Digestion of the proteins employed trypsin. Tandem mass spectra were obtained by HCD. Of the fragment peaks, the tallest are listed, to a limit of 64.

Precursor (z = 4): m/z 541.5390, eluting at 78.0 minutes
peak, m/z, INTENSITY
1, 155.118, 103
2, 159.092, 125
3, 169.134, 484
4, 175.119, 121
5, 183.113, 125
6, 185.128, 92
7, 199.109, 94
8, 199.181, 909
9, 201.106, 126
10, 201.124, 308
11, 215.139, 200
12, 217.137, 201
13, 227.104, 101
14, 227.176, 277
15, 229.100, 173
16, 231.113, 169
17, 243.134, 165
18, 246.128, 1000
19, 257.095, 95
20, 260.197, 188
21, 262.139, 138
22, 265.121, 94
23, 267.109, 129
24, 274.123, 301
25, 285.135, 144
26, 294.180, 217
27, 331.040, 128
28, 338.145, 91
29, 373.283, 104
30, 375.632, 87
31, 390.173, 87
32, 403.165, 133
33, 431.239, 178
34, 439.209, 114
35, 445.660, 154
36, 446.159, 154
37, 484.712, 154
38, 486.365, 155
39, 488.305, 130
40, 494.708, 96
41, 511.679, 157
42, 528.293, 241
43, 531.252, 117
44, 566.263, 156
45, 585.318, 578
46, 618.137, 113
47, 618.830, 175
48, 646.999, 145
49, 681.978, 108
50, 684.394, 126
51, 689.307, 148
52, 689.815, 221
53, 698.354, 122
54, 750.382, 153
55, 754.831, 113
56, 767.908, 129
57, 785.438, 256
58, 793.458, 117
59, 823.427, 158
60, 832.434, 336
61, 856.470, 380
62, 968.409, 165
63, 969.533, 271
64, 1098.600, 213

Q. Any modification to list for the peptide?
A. Yes, modified as follows: carbamidomethylation on C3.

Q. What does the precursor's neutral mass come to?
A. Applying (m/z − 1.00728) × 4 yields 2162.127 Da.

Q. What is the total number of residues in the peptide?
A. 19 residues.

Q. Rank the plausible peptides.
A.
  IIC[Carbamidomethyl]LEDLAHEIATVGPHFK	0.99

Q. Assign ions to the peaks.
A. 199.181 [a2+] | 227.176 [b2+] | 294.180 [y2+] | 338.145 [int. AHE] | 403.165 [int. C[Carbamidomethyl]LE] | 431.239 [y3+] | 439.209 [int. GPHF] | 528.293 [y4+] | 585.318 [y5+] | 684.394 [y6+] | 767.908 [y14++] | 785.438 [y7+] | 823.427 [y15-H2O++] | 832.434 [y15++] | 856.470 [y8+] | 969.533 [y9+] | 1098.600 [y10+]

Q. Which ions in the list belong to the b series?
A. b2.

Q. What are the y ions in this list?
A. y2, y3, y4, y5, y6, y7, y8, y9, y10, y14 and y15.

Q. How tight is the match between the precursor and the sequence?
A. The calculated m/z is 541.5371, so the error is +3.5 ppm.

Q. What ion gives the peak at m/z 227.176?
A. It is b2+ at m/z 227.176: the first 2 residues (II), charge 1+.